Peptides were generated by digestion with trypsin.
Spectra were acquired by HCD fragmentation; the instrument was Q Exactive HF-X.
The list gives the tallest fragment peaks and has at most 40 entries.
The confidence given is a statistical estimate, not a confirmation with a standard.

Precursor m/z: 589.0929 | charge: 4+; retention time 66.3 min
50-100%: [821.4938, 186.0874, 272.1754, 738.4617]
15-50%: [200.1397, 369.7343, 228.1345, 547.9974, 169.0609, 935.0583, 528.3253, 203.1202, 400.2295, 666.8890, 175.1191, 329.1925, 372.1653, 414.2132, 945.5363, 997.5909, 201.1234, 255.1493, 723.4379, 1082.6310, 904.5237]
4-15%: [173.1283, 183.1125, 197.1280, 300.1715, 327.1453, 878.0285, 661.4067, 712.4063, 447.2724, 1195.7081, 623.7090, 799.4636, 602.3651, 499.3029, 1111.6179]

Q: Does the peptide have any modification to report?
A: No, nothing to report.

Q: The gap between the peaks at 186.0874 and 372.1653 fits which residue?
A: For a gap of 186.0779, the match is tryptophan (W), with residue mass 186.0793.

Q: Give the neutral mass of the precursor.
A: With 1.00728 as the proton mass, (m/z − 1.00728) × 4 = 2352.342 Da.

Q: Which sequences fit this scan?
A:
  GQWINLPVLHLTKDPLKAPGR (0.99)

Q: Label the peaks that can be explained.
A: 821.4938: y15²⁺; 186.0874: b2; 272.1754: internal WI-CO; 738.4617: y7; 200.1397: internal KA; 369.7343: y7²⁺; 228.1345: internal IN; 547.9974: y15³⁺; 169.0609: b2-NH3; 935.0583: y17²⁺; 528.3253: y5; 400.2295: y4; 666.8890: y12²⁺; 175.1191: y1; 329.1925: y3; 372.1653: b3; 414.2132: internal WIN; 723.4379: y13²⁺; 1082.6310: y10; 197.1280: internal PV; 300.1715: internal WI; 878.0285: y16²⁺; 661.4067: y18³⁺; 447.2724: internal PVLH; 1195.7081: y11; 623.7090: y17³⁺